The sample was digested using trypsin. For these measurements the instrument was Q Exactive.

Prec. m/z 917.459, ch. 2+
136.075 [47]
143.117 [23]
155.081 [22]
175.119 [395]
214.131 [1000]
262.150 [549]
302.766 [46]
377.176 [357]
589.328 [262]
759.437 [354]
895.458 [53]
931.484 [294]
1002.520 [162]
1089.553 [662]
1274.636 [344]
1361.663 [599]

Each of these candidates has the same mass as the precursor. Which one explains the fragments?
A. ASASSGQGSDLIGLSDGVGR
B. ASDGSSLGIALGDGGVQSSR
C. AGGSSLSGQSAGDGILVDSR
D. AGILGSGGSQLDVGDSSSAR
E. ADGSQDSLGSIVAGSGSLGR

AGGSSLSGQSAGDGILVDSR, choice C.

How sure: probable
Peak identities:
* 175.119 = y1
* 262.150 = y2
* 377.176 = y3
* 589.328 = y5
* 759.437 = y7
* 931.484 = y9
* 1002.520 = y10
* 1089.553 = y11
* 1274.636 = y13
* 1361.663 = y14